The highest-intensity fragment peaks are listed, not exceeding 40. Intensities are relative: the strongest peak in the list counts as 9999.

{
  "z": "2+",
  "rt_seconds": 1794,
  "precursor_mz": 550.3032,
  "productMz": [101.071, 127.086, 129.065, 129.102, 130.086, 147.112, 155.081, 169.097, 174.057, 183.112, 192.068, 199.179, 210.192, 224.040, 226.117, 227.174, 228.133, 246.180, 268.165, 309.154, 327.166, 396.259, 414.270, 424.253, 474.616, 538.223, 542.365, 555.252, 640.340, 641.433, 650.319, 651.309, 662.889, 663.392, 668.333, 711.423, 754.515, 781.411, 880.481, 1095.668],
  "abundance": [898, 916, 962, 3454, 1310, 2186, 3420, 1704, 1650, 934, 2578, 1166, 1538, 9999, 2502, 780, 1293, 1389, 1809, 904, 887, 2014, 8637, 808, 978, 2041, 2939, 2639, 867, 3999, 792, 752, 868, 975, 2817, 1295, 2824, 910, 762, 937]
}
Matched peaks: y1-H2O (129.10), y1-NH3 (130.09), y1 (147.11), a2 (199.18), b2 (227.17)
Leading candidate: LLSPEIANDK, 60%; alternatively something unlisted, 40%

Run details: Proteins were subjected to digestion with trypsin. Analysis was carried out on Q Exactive HF.